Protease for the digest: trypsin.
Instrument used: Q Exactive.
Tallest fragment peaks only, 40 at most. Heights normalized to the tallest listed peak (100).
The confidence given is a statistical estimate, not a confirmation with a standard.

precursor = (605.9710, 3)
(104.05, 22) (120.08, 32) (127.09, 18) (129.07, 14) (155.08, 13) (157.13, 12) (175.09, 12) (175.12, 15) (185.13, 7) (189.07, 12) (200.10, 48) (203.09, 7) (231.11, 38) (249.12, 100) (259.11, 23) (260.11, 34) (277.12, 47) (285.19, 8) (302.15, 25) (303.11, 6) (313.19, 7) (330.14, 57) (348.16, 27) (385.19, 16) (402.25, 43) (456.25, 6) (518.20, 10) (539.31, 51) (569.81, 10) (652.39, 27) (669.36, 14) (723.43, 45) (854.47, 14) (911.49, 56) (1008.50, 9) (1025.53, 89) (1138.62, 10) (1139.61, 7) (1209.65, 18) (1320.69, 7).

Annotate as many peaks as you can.
y1 at 175.12 | y4 at 402.25 | y5 at 539.31 | y6 at 652.39 | y7 at 723.43 | y8 at 854.47 | y9 at 911.49 | y9++ at 456.25 | y10 at 1025.53 | y11 at 1138.62 | y11++ at 569.81 | y12 at 1209.65 | y14++ at 669.36 | b2 at 277.12 | b3 at 348.16 | y10-NH3 at 1008.50 | y14-NH3 at 1320.69 | b2-H2O at 259.11 | b3-H2O at 330.14 | b5-H2O at 518.20 | a2 at 249.12 | GA internal at 129.07 | AL-CO internal at 157.13 | AM-CO internal at 175.09 | AL internal at 185.13 | MG internal at 189.07 | GAA internal at 200.10 | AM internal at 203.09 | AMG internal at 260.11 | NGM internal at 303.11 | GAAL internal at 313.19 | imm M at 104.05 | imm F at 120.08

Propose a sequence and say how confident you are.
EFAMGAALNGMALHGGLR
Estimated probability: 99%